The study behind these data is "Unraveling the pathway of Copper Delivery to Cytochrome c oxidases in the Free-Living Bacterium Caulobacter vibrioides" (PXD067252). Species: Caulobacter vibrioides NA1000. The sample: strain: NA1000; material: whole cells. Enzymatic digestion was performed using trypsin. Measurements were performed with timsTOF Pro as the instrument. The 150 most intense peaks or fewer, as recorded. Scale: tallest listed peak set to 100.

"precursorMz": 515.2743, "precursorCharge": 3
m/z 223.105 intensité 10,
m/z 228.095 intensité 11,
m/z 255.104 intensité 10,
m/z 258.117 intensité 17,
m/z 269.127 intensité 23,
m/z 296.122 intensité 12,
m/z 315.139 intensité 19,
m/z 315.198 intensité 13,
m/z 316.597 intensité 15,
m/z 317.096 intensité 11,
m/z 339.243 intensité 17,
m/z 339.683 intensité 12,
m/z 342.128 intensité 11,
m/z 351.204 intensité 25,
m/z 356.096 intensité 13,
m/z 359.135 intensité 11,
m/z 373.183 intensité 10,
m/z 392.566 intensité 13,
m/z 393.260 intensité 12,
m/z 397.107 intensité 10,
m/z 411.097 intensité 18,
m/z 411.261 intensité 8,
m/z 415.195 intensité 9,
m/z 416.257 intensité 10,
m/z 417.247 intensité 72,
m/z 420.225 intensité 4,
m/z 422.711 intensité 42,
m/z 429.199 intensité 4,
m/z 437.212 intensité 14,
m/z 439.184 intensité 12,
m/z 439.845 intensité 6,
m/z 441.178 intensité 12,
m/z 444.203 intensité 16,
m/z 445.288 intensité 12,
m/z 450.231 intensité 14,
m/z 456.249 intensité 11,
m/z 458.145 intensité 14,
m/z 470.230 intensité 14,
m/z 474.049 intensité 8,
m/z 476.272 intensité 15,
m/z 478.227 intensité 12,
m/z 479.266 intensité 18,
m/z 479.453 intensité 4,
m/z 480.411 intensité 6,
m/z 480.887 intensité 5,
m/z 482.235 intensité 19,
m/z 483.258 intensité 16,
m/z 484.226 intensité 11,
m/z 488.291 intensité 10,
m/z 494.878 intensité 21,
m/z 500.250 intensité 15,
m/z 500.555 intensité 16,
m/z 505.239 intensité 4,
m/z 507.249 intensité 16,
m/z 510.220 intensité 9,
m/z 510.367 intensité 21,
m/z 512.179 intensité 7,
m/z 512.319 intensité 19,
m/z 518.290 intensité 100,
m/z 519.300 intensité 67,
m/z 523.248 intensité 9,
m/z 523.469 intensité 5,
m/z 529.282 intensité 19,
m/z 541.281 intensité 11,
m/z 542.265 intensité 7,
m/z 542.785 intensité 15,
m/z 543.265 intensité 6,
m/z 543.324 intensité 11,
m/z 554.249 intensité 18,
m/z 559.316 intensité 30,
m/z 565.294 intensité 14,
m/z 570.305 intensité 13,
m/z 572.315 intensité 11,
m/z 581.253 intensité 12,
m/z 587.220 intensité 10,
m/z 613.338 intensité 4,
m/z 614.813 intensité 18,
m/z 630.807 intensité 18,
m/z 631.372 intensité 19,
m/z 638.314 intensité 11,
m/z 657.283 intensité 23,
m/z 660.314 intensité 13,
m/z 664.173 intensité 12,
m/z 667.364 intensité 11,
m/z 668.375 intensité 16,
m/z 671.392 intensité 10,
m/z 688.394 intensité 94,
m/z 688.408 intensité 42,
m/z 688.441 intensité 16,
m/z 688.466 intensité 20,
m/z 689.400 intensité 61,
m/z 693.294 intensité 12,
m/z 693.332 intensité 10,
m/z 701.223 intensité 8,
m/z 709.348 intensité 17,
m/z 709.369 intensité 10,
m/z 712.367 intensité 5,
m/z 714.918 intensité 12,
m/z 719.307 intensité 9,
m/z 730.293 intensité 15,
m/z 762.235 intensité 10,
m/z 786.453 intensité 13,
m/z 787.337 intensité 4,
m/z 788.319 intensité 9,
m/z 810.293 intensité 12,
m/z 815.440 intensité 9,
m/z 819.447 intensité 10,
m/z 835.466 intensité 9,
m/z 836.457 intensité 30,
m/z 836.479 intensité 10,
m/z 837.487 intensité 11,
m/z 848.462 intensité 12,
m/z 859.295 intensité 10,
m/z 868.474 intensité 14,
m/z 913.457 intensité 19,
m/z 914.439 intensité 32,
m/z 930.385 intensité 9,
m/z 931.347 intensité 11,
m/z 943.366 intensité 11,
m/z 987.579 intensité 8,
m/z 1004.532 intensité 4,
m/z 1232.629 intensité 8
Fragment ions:
int(PDE) 342.13
int(PAFG) 373.18
y3 417.25
int(PDEP) 439.18
int(PDEPA) 510.22
y4 518.29
b5-H2O 523.25
y5 631.37
b6 638.31
int(PDEPAF) 657.28
y6 688.39
b7 709.35
y7 835.47
b9 913.46
Peptide candidates:
- AKPDEPAFGLTLER 90%
PTMs: none; Molecular formula: C69H110N18O22; Calculated mass: 1542.8042 Da; Mass error: -2.0 ppm; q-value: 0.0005; Neutral mass: 1542.801 Da; Stretches of unproven order: A1-P6, L12-R14